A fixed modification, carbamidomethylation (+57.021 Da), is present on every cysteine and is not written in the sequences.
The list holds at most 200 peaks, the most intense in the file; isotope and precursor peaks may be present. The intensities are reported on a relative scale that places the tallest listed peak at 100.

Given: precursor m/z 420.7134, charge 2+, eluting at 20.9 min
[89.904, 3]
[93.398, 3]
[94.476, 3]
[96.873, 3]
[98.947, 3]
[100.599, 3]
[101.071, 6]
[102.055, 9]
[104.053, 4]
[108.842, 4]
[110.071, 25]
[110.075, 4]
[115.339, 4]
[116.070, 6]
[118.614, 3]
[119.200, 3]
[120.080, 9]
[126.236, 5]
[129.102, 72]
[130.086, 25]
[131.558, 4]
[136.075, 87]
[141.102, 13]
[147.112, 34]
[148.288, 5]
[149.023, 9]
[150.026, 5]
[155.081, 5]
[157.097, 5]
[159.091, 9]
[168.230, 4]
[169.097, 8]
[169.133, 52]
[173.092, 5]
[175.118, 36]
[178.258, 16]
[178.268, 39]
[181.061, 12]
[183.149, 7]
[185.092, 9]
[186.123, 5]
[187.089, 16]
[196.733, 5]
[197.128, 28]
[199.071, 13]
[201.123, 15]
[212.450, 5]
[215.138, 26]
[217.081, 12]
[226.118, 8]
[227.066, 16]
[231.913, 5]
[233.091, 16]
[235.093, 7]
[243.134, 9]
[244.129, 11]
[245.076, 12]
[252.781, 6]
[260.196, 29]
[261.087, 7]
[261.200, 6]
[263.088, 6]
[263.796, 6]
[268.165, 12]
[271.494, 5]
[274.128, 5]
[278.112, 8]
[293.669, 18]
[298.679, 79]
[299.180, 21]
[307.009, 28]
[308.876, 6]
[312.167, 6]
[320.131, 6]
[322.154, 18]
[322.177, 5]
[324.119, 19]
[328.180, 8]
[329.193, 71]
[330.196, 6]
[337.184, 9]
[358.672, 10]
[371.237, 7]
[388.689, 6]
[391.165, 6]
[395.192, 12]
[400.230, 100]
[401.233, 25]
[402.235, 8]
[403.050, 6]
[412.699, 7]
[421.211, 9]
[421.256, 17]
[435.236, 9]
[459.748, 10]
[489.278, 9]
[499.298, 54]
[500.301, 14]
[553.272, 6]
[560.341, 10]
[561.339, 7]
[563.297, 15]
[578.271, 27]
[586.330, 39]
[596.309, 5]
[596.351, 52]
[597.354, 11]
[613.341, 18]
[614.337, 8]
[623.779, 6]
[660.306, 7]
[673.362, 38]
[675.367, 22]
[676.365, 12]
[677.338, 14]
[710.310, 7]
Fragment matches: 400.230 -> y4, 298.679 -> y6++, 329.193 -> y3, 499.298 -> y5, 596.351 -> y6, 175.118 -> y1, 401.233 -> y4 isotope, 299.180 -> y6++ isotope, 324.119 -> b3-H2O, 227.066 -> b2-H2O, 500.301 -> y5 isotope, 268.165 -> internal PVA, 217.081 -> a2, 245.076 -> b2, 597.354 -> y6 isotope, 102.055 -> a1, 402.235 -> y4 2nd isotope, 226.118 -> internal APG, 312.167 -> y3-NH3, 330.196 -> y3 isotope
Interpretation: EDPVAPGR (prob. 99%)
Formula: C35H57N11O13; Share of listed intensity explained: 32%; Backbone bonds with an ion: 5 of 7; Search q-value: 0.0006; Protein match: G protein regulated inducer of neurite outgrowth 1 (GPRIN1, A0A096NAL5); Stretches of unproven order: E1-D2, P6-G7

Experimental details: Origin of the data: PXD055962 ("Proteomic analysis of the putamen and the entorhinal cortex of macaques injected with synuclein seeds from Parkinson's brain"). The sample: organism: Papio (baboon). Digestion was done with trypsin. Fragmentation: HCD; instrument: Orbitrap Fusion Lumos.